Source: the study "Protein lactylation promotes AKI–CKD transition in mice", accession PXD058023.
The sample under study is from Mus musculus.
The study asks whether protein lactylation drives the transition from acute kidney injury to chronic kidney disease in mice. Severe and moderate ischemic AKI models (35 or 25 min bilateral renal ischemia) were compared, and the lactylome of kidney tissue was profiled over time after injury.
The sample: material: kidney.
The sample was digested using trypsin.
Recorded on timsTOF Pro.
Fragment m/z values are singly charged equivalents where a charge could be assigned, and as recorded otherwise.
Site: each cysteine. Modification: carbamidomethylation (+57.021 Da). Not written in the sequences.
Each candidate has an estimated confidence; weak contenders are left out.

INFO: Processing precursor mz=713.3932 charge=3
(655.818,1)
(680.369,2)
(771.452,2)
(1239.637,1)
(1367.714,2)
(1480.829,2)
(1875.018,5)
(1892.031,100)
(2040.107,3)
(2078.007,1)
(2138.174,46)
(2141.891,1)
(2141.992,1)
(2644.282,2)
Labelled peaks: 1892.031 is y15; 2138.174 is prec; 1875.018 is y15-NH3; 1480.829 is y11; 1367.714 is y10; 771.452 is b7; 680.369 is y16^3; 1239.637 is y9
Interpretation: VFPSQVLKPFLENSK(+86.04)YR (prob. 0.35)